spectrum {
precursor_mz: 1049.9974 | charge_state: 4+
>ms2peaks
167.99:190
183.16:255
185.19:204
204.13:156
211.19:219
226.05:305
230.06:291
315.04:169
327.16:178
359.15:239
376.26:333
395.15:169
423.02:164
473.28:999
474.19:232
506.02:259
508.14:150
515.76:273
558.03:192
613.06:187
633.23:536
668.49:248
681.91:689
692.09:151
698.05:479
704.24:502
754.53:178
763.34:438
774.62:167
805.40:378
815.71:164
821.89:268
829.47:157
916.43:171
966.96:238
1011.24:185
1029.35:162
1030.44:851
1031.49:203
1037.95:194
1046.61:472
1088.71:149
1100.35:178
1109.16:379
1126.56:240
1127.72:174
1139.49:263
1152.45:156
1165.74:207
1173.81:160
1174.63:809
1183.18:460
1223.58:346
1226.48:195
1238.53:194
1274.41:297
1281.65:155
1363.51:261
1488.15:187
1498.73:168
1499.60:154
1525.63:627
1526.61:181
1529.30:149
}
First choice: [TMT6plex]-EPLLFHSGDHYPLS[Phospho]DGDWSPLETTYPQTAC[Carbamidomethyl]PK[TMT6plex] [0.45] or [TMT6plex]-EPLLFHSGDHYPLSDGDWS[Phospho]PLETTYPQTAC[Carbamidomethyl]PK[TMT6plex] [0.20] or [TMT6plex]-EPLLFHSGDHYPLSDGDWSPLET[Phospho]TYPQTAC[Carbamidomethyl]PK[TMT6plex] [0.10] or [TMT6plex]-EPLLFHSGDHYPLSDGDWSPLETT[Phospho]YPQTAC[Carbamidomethyl]PK[TMT6plex] [0.10]
Neutral mass: 4195.960 Da
Peak annotations under the best match:
359.15: b1
376.26: y1
473.28: y2
474.19: y2 13C
515.76: y7++
633.23: y3
681.91: b10++
698.05: b17-H3PO4+++ or y10++
704.24: y4
763.34: b11++
805.40: y5
829.47: b5
916.43: y6-NH3
1030.44: y7
1031.49: y7 13C
1037.95: b16++
1046.61: b17-H3PO4++
1139.49: b18-H3PO4++ or y18-NH3++
1183.18: b19-H3PO4++
1525.63: b11
1526.61: b11 13C

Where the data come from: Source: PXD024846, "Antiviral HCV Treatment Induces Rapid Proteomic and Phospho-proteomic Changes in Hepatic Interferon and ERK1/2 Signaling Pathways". Sample organism: Homo sapiens. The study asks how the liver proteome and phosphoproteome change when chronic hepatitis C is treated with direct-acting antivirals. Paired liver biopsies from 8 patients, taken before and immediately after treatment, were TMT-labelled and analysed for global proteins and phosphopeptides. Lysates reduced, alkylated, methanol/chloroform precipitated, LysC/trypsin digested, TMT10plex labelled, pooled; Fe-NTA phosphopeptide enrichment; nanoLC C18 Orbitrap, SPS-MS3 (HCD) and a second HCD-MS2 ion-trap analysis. These spectra were measured on Orbitrap Fusion. Fragments were measured at unit resolution, so match them within 0.5 m/z.